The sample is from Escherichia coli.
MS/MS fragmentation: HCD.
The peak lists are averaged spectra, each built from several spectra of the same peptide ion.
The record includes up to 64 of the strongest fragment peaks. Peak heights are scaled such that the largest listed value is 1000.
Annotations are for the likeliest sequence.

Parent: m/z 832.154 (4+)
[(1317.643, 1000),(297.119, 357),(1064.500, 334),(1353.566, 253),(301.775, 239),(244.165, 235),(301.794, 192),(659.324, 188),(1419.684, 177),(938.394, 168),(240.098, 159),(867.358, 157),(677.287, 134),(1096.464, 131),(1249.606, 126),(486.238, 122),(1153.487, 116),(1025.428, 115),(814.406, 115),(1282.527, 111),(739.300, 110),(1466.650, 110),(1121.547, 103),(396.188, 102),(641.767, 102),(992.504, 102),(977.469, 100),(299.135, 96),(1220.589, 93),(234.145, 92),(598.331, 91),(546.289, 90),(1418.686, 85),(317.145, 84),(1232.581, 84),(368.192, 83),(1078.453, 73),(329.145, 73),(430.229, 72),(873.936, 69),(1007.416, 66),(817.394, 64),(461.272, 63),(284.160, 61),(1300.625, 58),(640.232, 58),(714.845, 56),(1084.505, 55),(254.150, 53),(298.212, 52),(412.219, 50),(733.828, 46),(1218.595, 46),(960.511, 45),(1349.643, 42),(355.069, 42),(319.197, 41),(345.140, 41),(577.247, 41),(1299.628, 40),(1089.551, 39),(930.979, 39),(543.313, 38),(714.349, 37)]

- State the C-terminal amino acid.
  Lysine, K.

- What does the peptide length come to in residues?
  Number of residues: 32.

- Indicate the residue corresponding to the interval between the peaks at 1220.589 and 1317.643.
  A gap of 97.054 fits proline (P), residue mass 97.053.

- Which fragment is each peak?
  234.145 (y2 +SK) | 461.272 (y4 +NL) | 598.331 (y5 +H) | 814.406 (y7 +SE) | 977.469 (y8 +Y) | 1064.500 (y9 +S) | 1220.589 (y11 +GV) | 1317.643 (y12 +P) | 659.324 (y12++) | 817.394 (y15++ +STQ) | 873.936 (y16++ +L) | 640.232 (b6) | 739.300 (b7 +V) | 867.358 (b8 +Q) | 938.394 (b9 +A) | 1025.428 (b10 +S) | 1096.464 (b11 +A) | 1153.487 (b12 +G) | 577.247 (b12++) | 1282.527 (b13 +E) | 641.767 (b13++) | 1353.566 (b14 +A) | 677.287 (b14++) | 1466.650 (b15 +L) | 733.828 (b15++) | 1299.628 (y12-H2O) | 1300.625 (y12-NH3) | 714.349 (y13-H2O++) | 714.845 (y13-NH3++) | 1007.416 (b10-H2O) | 1078.453 (b11-H2O) | 254.150 (internal-PGV) | 298.212 (internal-ALL) | 299.135 (internal-STQ-H2O) | 317.145 (internal-STQ) | 329.145 (internal-AGEA) | 345.140 (internal-SAGE) | 430.229 (internal-LSTQ)

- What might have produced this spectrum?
  DSEGNHVQASAGEALLLSTQPGVSYSEHNLSK 0.99

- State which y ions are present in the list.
  y2, y4, y5, y7, y8, y9, y11, y12, y15 and y16.

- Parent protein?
  Pirin-like protein YhaK (yhaK, P42624), residues 77 to 108.

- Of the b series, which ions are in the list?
  b6, b7, b8, b9, b10, b11, b12, b13, b14 and b15.